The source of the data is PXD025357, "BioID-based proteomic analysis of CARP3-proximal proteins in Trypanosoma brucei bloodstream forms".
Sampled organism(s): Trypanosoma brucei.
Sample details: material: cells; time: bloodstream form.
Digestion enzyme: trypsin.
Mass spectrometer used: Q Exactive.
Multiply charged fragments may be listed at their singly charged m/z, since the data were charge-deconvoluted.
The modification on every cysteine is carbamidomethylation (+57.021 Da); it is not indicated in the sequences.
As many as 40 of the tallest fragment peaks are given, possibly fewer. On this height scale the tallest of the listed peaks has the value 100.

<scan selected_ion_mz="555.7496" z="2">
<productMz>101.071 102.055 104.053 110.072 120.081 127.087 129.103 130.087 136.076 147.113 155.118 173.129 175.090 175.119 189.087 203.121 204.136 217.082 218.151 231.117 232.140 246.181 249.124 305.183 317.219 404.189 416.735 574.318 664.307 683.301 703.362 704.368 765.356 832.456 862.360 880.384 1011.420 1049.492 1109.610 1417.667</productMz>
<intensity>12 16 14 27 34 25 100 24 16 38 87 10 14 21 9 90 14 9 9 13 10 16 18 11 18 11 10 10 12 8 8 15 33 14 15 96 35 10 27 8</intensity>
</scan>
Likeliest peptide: VMDTNNMSAK
Certainty: confident, 99%
Mods: none
Chemical formula: C43H75N13O17S2
Calculated mass: 1109.4845 Da
Precursor error: +0.1 ppm
Explained intensity: 51%
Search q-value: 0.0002
Stretches of unproven order: N5-M7
Fragment assignments: 147.113 [y1 +K]; 218.151 [y2 +A]; 305.183 [y3 +S]; 664.307 [y6 +NNM]; 765.356 [y7 +T]; 880.384 [y8 +D]; 1011.420 [y9 +M]; 231.117 [b2 +VM]; 129.103 [y1-H2O]; 130.087 [y1-NH3]; 203.121 [a2]; 189.087 [internal-DT-CO]; 217.082 [internal-DT]; 104.053 [M immonium]